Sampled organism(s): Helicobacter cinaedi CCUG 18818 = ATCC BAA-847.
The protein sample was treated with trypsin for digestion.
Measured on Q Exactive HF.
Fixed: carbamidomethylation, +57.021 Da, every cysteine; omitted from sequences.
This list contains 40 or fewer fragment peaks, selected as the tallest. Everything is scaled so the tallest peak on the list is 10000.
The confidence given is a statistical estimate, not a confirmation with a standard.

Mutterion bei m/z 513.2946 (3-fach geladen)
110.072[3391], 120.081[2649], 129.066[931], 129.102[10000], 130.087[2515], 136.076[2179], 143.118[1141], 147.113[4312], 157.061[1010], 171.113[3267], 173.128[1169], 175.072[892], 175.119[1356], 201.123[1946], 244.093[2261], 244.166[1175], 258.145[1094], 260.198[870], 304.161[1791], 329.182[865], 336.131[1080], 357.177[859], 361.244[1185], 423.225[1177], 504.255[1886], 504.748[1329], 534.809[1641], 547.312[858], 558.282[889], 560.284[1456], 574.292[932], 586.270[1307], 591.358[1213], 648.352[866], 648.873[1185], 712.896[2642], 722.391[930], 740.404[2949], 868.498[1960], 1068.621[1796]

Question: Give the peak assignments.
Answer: y1 +K = 147.113; y2 +I = 260.198; y3 +T = 361.244; y7 = 740.404; y8 +K = 868.498; y10 +SL = 1068.621; y10^2 = 534.809; y11^2 +I = 591.358; y12^2 +D = 648.873; y14^2 +GA = 712.896; b2 +LG = 171.113; b4 +AD = 357.177; y1-H2O = 129.102; y1-NH3 = 130.087; y7-H2O = 722.391; a2 = 143.118; a4 = 329.182; int. GA = 129.066; int. IS-CO = 173.128; int. IS = 201.123; int. GAD = 244.093; imm(H) = 110.072

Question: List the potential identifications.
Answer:
* LGADISLKGNHATIK: 0.99

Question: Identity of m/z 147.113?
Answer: You are looking at y1 at m/z 147.113, which corresponds to the last residue (K), charge 1+.

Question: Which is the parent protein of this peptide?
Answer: UDP-N-acetylglucosamine 1-carboxyvinyltransferase (murA, A0AAI8MMJ4), residues 344 to 358.